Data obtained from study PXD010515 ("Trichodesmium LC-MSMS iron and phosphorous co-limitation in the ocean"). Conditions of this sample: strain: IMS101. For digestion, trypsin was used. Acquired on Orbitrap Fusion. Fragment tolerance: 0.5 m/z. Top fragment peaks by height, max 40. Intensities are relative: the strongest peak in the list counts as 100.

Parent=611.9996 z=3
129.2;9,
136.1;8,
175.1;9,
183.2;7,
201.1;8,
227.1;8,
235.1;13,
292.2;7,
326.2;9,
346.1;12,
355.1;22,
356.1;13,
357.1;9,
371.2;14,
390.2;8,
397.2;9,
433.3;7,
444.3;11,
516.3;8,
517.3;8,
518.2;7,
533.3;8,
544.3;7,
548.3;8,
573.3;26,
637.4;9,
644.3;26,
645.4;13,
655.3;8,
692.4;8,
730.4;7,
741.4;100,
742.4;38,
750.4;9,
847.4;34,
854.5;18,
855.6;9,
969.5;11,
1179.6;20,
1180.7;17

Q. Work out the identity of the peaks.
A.
y(1) +R: 175.1
y(4) +VVA: 444.3
y(5) +E: 573.3
y(6) +A: 644.3
y(7) +P: 741.4
y(7)^2+: 371.2
y(8) +L: 854.5
y(9) +D: 969.5
y(11) +PL: 1179.6
b(2) +HP: 235.1
b(5) +EYK: 655.3
b(7)^2+ +PL: 433.3
b(3)-H2O: 346.1
b(5)-H2O: 637.4
b(7)-H2O: 847.4
imm. Y: 136.1
y(6) 13C: 645.4
y(7) 13C: 742.4
y(8) 13C: 855.6
y(11) 13C: 1180.7

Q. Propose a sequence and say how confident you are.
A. HPEYKPLDLPAEVVAR
Probability correct: 0.99
Also possible: none close